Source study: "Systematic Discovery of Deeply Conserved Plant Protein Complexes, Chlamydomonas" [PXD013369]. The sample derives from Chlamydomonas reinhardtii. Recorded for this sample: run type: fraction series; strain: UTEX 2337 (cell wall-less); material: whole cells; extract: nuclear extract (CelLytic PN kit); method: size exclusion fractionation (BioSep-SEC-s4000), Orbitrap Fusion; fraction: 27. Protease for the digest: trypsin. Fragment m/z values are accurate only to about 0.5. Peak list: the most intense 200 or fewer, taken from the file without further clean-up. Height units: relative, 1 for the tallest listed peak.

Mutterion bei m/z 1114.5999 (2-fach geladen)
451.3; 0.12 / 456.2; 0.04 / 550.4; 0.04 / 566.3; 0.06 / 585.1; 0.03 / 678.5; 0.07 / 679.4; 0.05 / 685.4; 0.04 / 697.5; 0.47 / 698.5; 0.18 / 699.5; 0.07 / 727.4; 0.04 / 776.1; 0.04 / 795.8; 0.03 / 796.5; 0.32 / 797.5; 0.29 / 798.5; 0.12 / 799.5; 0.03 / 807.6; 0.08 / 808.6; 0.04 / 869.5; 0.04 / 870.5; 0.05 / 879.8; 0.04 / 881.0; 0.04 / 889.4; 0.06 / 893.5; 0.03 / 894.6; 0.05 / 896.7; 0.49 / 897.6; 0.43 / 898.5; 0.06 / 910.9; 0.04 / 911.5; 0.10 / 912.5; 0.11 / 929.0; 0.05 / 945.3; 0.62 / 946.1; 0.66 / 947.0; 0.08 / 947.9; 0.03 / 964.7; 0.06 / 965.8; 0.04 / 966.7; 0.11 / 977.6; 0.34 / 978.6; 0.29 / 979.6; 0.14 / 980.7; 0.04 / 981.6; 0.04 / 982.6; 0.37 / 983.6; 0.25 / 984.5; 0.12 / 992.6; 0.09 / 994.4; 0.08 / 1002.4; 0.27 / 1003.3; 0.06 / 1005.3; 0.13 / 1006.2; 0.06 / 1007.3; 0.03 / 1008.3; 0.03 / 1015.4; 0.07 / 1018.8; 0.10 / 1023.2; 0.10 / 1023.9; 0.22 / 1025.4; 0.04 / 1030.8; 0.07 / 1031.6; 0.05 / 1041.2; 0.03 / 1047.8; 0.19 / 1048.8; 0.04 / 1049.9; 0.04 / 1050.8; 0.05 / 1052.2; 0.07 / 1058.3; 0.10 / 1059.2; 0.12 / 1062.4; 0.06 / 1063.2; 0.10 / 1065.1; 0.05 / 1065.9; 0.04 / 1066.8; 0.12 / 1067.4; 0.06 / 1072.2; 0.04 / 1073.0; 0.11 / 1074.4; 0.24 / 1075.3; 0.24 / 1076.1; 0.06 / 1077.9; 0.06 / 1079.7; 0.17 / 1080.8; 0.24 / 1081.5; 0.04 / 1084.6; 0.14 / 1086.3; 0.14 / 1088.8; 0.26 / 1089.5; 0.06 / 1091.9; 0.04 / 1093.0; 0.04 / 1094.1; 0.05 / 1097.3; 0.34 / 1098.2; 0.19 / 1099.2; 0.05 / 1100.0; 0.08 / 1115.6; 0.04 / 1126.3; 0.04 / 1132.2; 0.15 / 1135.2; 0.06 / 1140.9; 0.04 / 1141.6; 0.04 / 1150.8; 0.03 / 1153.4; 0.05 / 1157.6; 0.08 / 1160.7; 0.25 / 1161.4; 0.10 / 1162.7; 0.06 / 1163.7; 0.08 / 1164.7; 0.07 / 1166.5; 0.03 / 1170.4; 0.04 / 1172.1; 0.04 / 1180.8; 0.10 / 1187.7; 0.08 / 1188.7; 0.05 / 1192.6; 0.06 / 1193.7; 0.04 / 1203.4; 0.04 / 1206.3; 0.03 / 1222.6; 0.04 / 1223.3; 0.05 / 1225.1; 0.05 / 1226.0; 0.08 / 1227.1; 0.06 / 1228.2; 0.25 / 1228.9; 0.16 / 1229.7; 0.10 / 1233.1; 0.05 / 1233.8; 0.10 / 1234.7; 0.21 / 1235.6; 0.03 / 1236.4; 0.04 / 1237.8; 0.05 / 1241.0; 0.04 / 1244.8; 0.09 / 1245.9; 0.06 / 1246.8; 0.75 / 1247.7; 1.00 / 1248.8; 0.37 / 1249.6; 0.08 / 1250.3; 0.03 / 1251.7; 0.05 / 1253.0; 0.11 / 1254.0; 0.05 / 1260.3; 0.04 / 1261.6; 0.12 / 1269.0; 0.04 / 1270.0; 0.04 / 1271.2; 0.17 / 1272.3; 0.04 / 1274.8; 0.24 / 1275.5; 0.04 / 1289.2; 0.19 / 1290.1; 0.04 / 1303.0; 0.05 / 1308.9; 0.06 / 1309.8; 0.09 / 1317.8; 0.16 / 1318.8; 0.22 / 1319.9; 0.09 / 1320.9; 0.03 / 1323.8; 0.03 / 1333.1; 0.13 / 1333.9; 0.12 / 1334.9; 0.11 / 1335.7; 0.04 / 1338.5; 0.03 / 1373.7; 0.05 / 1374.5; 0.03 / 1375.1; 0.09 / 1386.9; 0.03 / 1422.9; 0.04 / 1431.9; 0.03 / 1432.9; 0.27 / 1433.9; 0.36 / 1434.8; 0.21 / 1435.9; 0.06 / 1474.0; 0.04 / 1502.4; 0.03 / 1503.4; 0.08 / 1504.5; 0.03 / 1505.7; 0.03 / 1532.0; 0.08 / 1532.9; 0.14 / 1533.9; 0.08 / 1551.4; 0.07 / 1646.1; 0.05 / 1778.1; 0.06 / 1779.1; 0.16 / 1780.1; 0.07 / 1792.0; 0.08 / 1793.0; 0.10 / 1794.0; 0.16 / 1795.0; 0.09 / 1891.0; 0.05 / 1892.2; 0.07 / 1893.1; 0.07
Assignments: 451.3: y3; 456.2: b5; 550.4: y4; 678.5: y5; 697.5: b7; 698.5: b7+i; 796.5: b8; 807.6: y6; 808.6: y6+i; 893.5: b9-18; 894.6: b9-17; 911.5: b9; 977.6: y8; 982.6: b10; 983.6: b10+i; 1058.3: y20^2; 1079.7: b11; 1162.7: b12-18; 1163.7: b12-17; 1180.8: b12; 1233.8: b13-18; 1234.7: b13-17; 1235.6: b13-17+i; 1246.8: y11; 1251.7: b13; 1317.8: y12; 1432.9: y13; 1532.0: y14; 1532.9: b16-18; 1778.1: b18; 1891.0: b19
Sequence: (ac)-AALGTQLVDAPTAGLEQVLYR [secure, 99%]
Chemical formula: C99H162N26O32 | Monoisotopic mass: 2227.1848 Da | Intensity explained: 22% | Bond coverage: 14 of 20 | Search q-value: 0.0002 | Protein: Dynamin-related GTPase (CHLRE_02g079550v5, A0A2K3E0G2) | Taxon: Chlamydomonas reinhardtii